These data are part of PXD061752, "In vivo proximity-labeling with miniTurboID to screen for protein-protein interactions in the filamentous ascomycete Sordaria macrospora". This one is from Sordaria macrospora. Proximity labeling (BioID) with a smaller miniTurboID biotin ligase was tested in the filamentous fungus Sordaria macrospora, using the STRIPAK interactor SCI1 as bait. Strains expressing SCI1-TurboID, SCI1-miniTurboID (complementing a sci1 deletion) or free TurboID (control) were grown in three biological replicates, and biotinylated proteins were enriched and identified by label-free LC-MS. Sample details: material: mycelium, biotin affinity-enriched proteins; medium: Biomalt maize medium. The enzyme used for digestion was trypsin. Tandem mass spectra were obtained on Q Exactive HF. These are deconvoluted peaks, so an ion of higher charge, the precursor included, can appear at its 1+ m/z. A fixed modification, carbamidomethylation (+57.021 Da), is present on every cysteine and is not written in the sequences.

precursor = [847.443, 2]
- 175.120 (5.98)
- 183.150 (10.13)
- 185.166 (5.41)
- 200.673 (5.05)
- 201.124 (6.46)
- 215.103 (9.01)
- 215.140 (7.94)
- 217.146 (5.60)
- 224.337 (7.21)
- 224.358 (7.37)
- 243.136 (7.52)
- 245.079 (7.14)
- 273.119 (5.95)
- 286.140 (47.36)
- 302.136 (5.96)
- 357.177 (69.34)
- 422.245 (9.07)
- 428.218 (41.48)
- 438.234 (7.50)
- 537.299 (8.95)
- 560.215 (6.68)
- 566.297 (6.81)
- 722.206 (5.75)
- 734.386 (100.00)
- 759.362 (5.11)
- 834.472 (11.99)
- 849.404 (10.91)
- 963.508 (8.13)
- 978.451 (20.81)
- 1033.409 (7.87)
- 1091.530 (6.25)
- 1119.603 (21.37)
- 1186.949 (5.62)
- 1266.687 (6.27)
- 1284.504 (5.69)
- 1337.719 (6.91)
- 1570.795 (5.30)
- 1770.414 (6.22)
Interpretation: (fo)-SVAAAFGVESPIVSGFK
Estimated confidence: 85%
Next best: none of these 15%
Modifications: formylation on the N-terminus; Share of listed intensity explained: 45%; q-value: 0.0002; From protein: 60S ribosomal protein L13 (SMACR_12601, A0A8S8ZXY5); Protein positions: 150-166; Observed mass: 1692.871 Da
Peak assignments: [(438.234, "y4"), (537.299, "y5 +V"), (834.472, "y8 +SPI"), (963.508, "y9 +E"), (1119.603, "y11 +GV"), (1266.687, "y12 +F"), (1337.719, "y13 +A"), (215.103, "b2 +(fo)-SV"), (286.140, "b3 +A"), (357.177, "b4 +A"), (428.218, "b5 +A")]